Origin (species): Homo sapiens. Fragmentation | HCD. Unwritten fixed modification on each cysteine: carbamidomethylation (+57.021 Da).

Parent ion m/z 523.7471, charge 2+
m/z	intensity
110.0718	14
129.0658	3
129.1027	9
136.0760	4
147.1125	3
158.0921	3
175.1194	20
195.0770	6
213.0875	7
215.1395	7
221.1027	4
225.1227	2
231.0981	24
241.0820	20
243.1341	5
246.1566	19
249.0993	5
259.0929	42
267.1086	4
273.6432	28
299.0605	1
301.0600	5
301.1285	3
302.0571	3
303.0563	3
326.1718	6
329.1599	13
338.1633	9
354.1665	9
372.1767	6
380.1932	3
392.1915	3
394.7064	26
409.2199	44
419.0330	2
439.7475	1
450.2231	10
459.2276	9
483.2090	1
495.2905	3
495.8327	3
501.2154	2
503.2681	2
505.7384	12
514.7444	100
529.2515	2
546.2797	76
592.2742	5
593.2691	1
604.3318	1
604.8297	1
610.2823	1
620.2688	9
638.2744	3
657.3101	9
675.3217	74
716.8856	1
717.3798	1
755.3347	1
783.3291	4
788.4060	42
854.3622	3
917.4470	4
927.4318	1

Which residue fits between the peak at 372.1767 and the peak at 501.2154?
Delta = 129.0387; match: glutamate (E) (residue mass 129.0426).

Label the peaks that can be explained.
175.1194 (y1) | 246.1566 (y2) | 409.2199 (y3) | 546.2797 (y4) | 273.6432 (y4^2+) | 675.3217 (y5) | 338.1633 (y5^2+) | 788.4060 (y6) | 394.7064 (y6^2+) | 917.4470 (y7) | 459.2276 (y7^2+) | 259.0929 (b2) | 372.1767 (b3) | 501.2154 (b4) | 638.2744 (b5) | 158.0921 (y1-NH3) | 392.1915 (y3-NH3) | 529.2515 (y4-NH3) | 657.3101 (y5-H2O) | 329.1599 (y5-H2O^2+) | 450.2231 (y7-H2O^2+) | 241.0820 (b2-H2O) | 354.1665 (b3-H2O) | 483.2090 (b4-H2O) | 620.2688 (b5-H2O) | 783.3291 (b6-H2O) | 854.3622 (b7-H2O) | 231.0981 (a2) | 610.2823 (a5) | 514.7444 (p-H2O^2+) | 215.1395 (internal EI-CO) | 225.1227 (internal EI-H2O) | 243.1341 (internal EI) | 249.0993 (internal EH-H2O) | 267.1086 (internal EH) | 301.1285 (internal HY) | 380.1932 (internal IEH) | 110.0718 (immonium H) | 136.0760 (immonium Y)

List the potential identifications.
EEIEHYAR [almost certain]

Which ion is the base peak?
m/z 514.7444, ion p-H2O^2+, the whole peptide after loss of water.

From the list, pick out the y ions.
y1, y2, y3, y4, y5, y6 and y7.

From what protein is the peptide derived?
NBAS subunit of NRZ tethering complex (NBAS, A2RRP1), residues 851 to 858.